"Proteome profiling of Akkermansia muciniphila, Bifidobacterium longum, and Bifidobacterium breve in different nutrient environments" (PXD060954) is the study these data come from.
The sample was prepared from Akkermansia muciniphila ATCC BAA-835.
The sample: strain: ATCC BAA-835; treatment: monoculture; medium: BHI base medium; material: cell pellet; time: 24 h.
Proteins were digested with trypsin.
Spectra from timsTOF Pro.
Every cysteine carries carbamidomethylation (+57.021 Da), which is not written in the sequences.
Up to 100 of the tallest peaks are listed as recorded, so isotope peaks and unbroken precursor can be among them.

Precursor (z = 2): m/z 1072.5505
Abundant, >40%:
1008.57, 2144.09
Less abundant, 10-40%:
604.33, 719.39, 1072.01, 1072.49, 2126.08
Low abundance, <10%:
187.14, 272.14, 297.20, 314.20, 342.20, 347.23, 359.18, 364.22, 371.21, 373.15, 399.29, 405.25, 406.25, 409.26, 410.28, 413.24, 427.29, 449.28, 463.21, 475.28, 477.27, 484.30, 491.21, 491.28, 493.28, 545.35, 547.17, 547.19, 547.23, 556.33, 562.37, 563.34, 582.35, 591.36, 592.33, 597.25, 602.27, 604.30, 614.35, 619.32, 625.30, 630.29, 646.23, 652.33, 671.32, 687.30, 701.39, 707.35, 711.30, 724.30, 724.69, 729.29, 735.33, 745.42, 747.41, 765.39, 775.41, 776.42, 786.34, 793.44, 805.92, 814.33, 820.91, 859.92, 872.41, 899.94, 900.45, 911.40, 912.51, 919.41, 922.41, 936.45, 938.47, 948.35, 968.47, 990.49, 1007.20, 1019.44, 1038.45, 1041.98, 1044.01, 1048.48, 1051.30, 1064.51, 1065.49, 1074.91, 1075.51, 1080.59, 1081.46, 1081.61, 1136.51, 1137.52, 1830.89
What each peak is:
y3 +ISK 347.23
y4 +Q 475.28
y5 +E 604.33
y9 1008.57
y16 1830.89
b4 427.29
b6 +YE 719.39
b8 +GC 936.45
b9 +E 1065.49
b10 +A 1136.51
b6-H2O 701.39
prec 2144.09
internal PPPI 405.25
internal LYEG 463.21
internal LTLY 491.28
b10 13C 1137.52
Possible sequences:
1) VLTLYEGCEAPPPIEQISK [secure]
Mass error: -0.3 ppm | Explained intensity: 53% | From protein: Endonuclease/exonuclease/phosphatase domain-containing protein (Amuc_1226, B2URG6) | Protein's organism: Akkermansia muciniphila | Order taken from the database: V1-T3, Y5-E6, G7-C8, P11-I14, I17-K19